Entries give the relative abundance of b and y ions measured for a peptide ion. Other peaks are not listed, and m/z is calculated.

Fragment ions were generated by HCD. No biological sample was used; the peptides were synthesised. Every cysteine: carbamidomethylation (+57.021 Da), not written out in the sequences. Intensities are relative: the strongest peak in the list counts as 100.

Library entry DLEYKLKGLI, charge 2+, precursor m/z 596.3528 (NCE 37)
229.118, int 100 b2
358.161, int 51 b3
430.302, int 50 y4
671.481, int 30 y6
834.545, int 30 y7
132.102, int 28 y1
543.386, int 28 y5
963.587, int 17 y8
762.403, int 13 b6
245.186, int 12 y2
947.520, int 9 b8
417.776, int 9 y7++
538.839, int 9 y9++
521.224, int 7 b4
482.297, int 6 y8++
530.805, int 5 b9++
474.263, int 3 b8++
890.498, int 3 b7
1060.604, int 3 b9
336.244, int 3 y6++
302.207, int 2 y3
649.319, int 2 b5

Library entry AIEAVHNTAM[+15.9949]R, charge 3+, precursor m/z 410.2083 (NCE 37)
608.282, int 100 y5
373.174, int 96 y6++
175.119, int 85 y1
185.128, int 66 b2
494.239, int 53 y4
745.341, int 38 y6
393.191, int 24 y3
314.171, int 22 b3
422.708, int 11 y7++
458.227, int 11 y8++
844.409, int 11 y7

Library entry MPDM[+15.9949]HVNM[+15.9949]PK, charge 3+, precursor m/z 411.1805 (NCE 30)
550.747, int 100 y9++
244.166, int 72 y2
505.244, int 65 y4
604.312, int 54 y5
147.113, int 45 y1
444.707, int 40 y7++
502.220, int 39 y8++
371.189, int 35 y6++
741.371, int 28 y6
391.201, int 21 y3

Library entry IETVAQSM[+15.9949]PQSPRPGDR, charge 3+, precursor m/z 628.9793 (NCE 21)
721.844, int 100 y13++
821.902, int 79 y15++
622.296, int 45 y11++
686.325, int 42 y12++
243.134, int 32 b2
771.378, int 26 y14++
505.262, int 22 y9++
344.182, int 16 b3
578.780, int 13 y10++
886.423, int 11 y16++
443.250, int 8 b4
514.287, int 6 b5
642.346, int 4 b6
876.413, int 3 b8
175.119, int 2 y1
392.707, int 2 y7++
729.378, int 2 b7
349.191, int 1 y6++
1101.525, int 1 b10

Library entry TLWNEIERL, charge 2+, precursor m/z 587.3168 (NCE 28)
959.495, int 100 y7
773.415, int 60 y6
215.139, int 30 b2
480.251, int 26 y7++
659.372, int 25 y5
530.330, int 23 y4
417.246, int 16 y3
288.203, int 9 y2
401.218, int 6 b3
644.304, int 3 b5
536.793, int 3 y8++
515.261, int 2 b4
521.769, int 2 b8++
1072.579, int 1 y8
757.388, int 1 b6
132.102, int 1 y1
1042.532, int 1 b8
387.211, int 1 y6++
886.430, int 1 b7

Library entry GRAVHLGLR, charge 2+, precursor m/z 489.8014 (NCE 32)
175.119, int 100 y1
765.473, int 45 y7
595.367, int 39 y5
346.204, int 38 b7++
804.484, int 29 b8
521.294, int 23 b5
458.309, int 22 y4
214.130, int 20 b2
691.400, int 19 b7
694.436, int 19 y6
298.187, int 17 y5++
345.224, int 16 y3
288.203, int 14 y2
402.746, int 13 b8++
383.240, int 12 y7++
634.378, int 12 b6
347.722, int 7 y6++
261.151, int 7 b5++

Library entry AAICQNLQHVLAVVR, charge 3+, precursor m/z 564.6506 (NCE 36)
793.504, int 100 y7
557.377, int 81 y5
656.445, int 63 y6
921.563, int 59 y8
444.293, int 44 y4
175.119, int 41 y1
718.893, int 41 y12++
143.081, int 33 b2
1148.690, int 26 y10
1034.647, int 21 y9
397.256, int 21 y7++
574.849, int 16 y10++
373.256, int 15 y3
274.187, int 12 y2
638.878, int 11 y11++
256.166, int 10 b3
517.827, int 8 y9++
1276.748, int 7 y11
775.435, int 6 y13++
709.882, int 4 b13++

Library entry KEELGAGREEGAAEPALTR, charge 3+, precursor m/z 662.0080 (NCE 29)
928.461, int 100 y18++
863.940, int 89 y17++
742.876, int 82 y15++
799.418, int 45 y16++
557.341, int 35 y5
714.342, int 27 b14++
175.119, int 14 y1
650.336, int 13 y12++
678.847, int 10 y13++
854.929, int 9 b17++
279.174, int 8 y5++
387.187, int 8 b3
550.273, int 8 b10++
258.145, int 8 b2
885.479, int 7 y9
757.420, int 7 y7
500.271, int 6 b4
649.820, int 6 b13++
686.383, int 6 y6
614.302, int 4 b12++
798.387, int 4 b16++
905.453, int 3 b18++
276.167, int 3 y2
628.330, int 2 b6
460.288, int 2 y4
1143.564, int 2 y11
389.251, int 2 y3
1014.521, int 2 y10

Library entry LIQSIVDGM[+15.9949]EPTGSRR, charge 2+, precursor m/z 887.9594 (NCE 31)
503.740, int 100 y9++
1006.473, int 48 y9
673.374, int 20 y6
175.119, int 19 y1
769.445, int 17 b7
555.350, int 12 b5
654.419, int 6 b6
442.266, int 6 b4
355.234, int 5 b3
227.175, int 5 b2
774.875, int 4 y14++

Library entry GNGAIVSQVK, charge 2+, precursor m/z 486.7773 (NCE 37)
560.340, int 100 y5
461.272, int 88 y4
673.424, int 59 y6
229.093, int 47 b3
172.072, int 36 b2
246.181, int 34 y2
147.113, int 32 y1
801.483, int 14 y8
374.240, int 12 y3
744.461, int 11 y7
300.130, int 10 b4

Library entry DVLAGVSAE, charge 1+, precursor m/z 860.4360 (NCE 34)
456.245, int 100 b5
328.187, int 84 b3
215.103, int 71 b2
399.224, int 29 b4
306.130, int 27 y3
148.060, int 23 y1
219.098, int 18 y2
555.314, int 14 b6
405.198, int 5 y4
533.257, int 5 y6
462.219, int 5 y5
642.346, int 4 b7
646.341, int 2 y7
713.383, int 1 b8

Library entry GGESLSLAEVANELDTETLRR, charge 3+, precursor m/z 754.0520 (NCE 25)
908.974, int 100 y16++
808.916, int 70 y14++
773.397, int 34 y13++
865.458, int 34 y15++
965.516, int 30 y17++
331.125, int 19 b4
244.093, int 17 b3
444.209, int 17 b5
1009.032, int 16 y18++
708.876, int 14 y12++
659.341, int 13 y11++
531.241, int 9 b6
115.050, int 8 b2
623.823, int 7 y10++
775.442, int 7 y6
644.325, int 6 b7
175.119, int 5 y1
715.362, int 4 b8

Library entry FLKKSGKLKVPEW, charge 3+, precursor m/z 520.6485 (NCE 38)
205.097, int 100 y1
431.193, int 79 y3
565.376, int 30 b10++
261.160, int 25 b2
515.842, int 17 b9++
650.393, int 13 y11++
334.140, int 11 y2
678.424, int 10 b12++
1129.746, int 9 b10
530.261, int 7 y4
395.253, int 7 b7++
604.382, int 7 b5
902.582, int 7 b8
517.350, int 7 b4
789.498, int 6 b7
389.255, int 6 b3
586.345, int 5 y10++
613.903, int 5 b11++
451.795, int 5 b8++
706.935, int 4 y12++
658.356, int 4 y5
661.403, int 4 b6
1043.588, int 4 y9
1030.677, int 4 b9
1171.683, int 2 y10
302.694, int 1 b5++

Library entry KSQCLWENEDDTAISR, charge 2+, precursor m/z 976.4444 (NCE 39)
547.320, int 100 y5
1335.581, int 56 y11
662.347, int 52 y6
1149.502, int 40 y10
1020.459, int 38 y9
175.119, int 34 y1
262.151, int 22 y2
1448.665, int 21 y12
777.374, int 20 y7
446.272, int 15 y4
906.416, int 14 y8
1608.696, int 13 y13
216.134, int 9 b2
375.235, int 9 y3
617.308, int 7 b5
1823.786, int 6 y15
344.193, int 5 b3
504.223, int 5 b4
932.429, int 4 b7
803.387, int 3 b6